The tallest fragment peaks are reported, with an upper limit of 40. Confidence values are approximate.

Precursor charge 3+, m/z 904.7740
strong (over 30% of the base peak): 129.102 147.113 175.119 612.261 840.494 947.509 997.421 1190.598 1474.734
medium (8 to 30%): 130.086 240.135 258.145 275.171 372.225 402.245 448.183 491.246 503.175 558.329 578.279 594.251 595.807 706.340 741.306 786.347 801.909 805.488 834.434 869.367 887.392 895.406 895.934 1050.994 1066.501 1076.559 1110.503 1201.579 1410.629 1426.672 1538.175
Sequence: (pyro)-QNEKEEQQLQGNINELKQSSEQK, 99%
Modified residues: cyclisation to pyroglutamate on the N-terminus
Chemical formula: C111H182N34O45
Theoretical neutral mass: 2711.2998 Da
Mass error: +0.1 ppm
Share of listed intensity explained: 61%
Observed mass: 2711.300 Da
Matched peaks: 129.102 (y1-H2O); 130.086 (y1-NH3); 147.113 (y1); 258.145 (y2-NH3); 275.171 (y2); 491.246 (y4); 578.279 (y5); 594.251 (b5-H2O); 595.807 (y10^2+); 612.261 (b5); 706.340 (y6); 741.306 (b6); 801.909 (y14^2+); 834.434 (y7); 869.367 (b7); 947.509 (y8); 997.421 (b8); 1076.559 (y9); 1110.503 (b9); 1190.598 (y10); 1474.734 (y13)

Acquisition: The sample material stems from Homo sapiens. Recorded for this sample: clinical group: histologically normal; time: adult; material: frontal cortex; extract: basic reversed-phase peptide fractionation; method: basic reversed-phase fractionation, LTQ Orbitrap Elite; fraction: 09. Enzyme: trypsin. Precursors were fragmented using HCD.